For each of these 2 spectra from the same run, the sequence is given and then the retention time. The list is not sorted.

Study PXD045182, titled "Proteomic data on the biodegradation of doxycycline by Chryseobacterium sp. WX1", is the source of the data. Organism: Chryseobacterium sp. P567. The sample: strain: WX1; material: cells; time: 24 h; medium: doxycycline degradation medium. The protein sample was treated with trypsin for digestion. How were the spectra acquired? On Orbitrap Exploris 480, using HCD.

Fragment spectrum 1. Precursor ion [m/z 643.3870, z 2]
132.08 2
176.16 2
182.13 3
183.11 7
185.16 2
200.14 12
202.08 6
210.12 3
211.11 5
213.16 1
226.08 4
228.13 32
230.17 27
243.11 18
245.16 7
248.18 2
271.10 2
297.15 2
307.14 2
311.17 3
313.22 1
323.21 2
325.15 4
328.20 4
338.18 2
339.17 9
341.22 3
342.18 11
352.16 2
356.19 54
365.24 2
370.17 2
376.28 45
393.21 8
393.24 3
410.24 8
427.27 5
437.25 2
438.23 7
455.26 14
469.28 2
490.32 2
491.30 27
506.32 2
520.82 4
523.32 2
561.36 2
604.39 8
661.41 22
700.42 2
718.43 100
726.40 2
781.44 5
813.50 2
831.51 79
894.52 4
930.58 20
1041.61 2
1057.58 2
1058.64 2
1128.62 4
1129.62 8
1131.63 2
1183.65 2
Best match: LNQVIGGIDK[TMT6plex]
Assignment confidence: 99%
Runners-up: nothing close
Marked peaks:
132.08 2 unassigned
176.16 2 unassigned
182.13 3 unassigned
183.11 7 unassigned
185.16 2 int(VI-CO)
200.14 12 a2
202.08 6 unassigned
210.12 3 b2-H2O
211.11 5 b2-NH3
213.16 1 int(VI)
226.08 4 unassigned
228.13 32 b2
230.17 27 cleaved tag
243.11 18 int(NQ)
245.16 7 unassigned
248.18 2 unassigned
271.10 2 unassigned
297.15 2 unassigned
307.14 2 unassigned
311.17 3 unassigned
313.22 1 unassigned
323.21 2 unassigned
325.15 4 unassigned
328.20 4 a3
338.18 2 b3-H2O
339.17 9 b3-NH3
341.22 3 int(QVI)
342.18 11 int(NQV)
352.16 2 unassigned
356.19 54 b3
365.24 2 unassigned
370.17 2 unassigned
376.28 45 y1
393.21 8 unassigned
393.24 3 unassigned
410.24 8 unassigned
427.27 5 a4
437.25 2 b4-H2O
438.23 7 b4-NH3
455.26 14 b4
469.28 2 unassigned
490.32 2 unassigned
491.30 27 y2
506.32 2 unassigned
520.82 4 y8-H2O^2+
523.32 2 unassigned
561.36 2 unassigned
604.39 8 y3
661.41 22 y4
700.42 2 y5-H2O
718.43 100 y5
726.40 2 unassigned
781.44 5 unassigned
813.50 2 y6-H2O
831.51 79 y6
894.52 4 unassigned
930.58 20 y7
1041.61 2 y8-NH3
1057.58 2 unassigned
1058.64 2 y8
1128.62 4 unassigned
1129.62 8 unassigned
1131.63 2 unassigned
1183.65 2 unassigned
RT (min): 25.7

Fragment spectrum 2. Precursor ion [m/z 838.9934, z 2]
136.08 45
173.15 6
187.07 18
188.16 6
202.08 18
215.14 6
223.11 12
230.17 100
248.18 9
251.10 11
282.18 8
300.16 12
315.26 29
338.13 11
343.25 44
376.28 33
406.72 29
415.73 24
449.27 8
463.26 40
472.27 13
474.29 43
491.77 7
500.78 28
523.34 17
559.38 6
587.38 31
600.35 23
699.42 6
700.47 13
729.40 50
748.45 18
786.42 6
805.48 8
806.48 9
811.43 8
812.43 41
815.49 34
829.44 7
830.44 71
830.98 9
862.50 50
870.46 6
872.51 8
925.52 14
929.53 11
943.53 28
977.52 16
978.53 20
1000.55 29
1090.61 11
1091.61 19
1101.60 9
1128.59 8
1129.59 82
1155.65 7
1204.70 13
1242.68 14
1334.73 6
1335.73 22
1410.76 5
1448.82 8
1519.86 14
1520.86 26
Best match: [TMT6plex]-IMLLN[Deamidated]GGPQFK[TMT6plex]
Assignment confidence: 99%
Runners-up: nothing close
Marked peaks:
136.08 45 unassigned
173.15 6 unassigned
187.07 18 unassigned
188.16 6 unassigned
202.08 18 unassigned
215.14 6 unassigned
223.11 12 unassigned
230.17 100 cleaved tag
248.18 9 unassigned
251.10 11 unassigned
282.18 8 unassigned
300.16 12 unassigned
315.26 29 a1
338.13 11 unassigned
343.25 44 b1
376.28 33 y1
406.72 29 unassigned
415.73 24 unassigned
449.27 8 unassigned
463.26 40 unassigned
472.27 13 unassigned
474.29 43 b2
491.77 7 unassigned
500.78 28 unassigned
523.34 17 y2
559.38 6 a3
587.38 31 b3
600.35 23 unassigned
699.42 6 unassigned
700.47 13 b4
729.40 50 unassigned
748.45 18 y4
786.42 6 unassigned
805.48 8 y5
806.48 9 unassigned
811.43 8 unassigned
812.43 41 unassigned
815.49 34 b5
829.44 7 unassigned
830.44 71 unassigned
830.98 9 unassigned
862.50 50 y6
870.46 6 unassigned
872.51 8 b6
925.52 14 unassigned
929.53 11 b7
943.53 28 unassigned
977.52 16 y7
978.53 20 y7 13C
1000.55 29 unassigned
1090.61 11 y8
1091.61 19 unassigned
1101.60 9 unassigned
1128.59 8 unassigned
1129.59 82 unassigned
1155.65 7 unassigned
1204.70 13 unassigned
1242.68 14 unassigned
1334.73 6 y10
1335.73 22 unassigned
1410.76 5 unassigned
1448.82 8 unassigned
1519.86 14 unassigned
1520.86 26 unassigned
RT (min): 41.3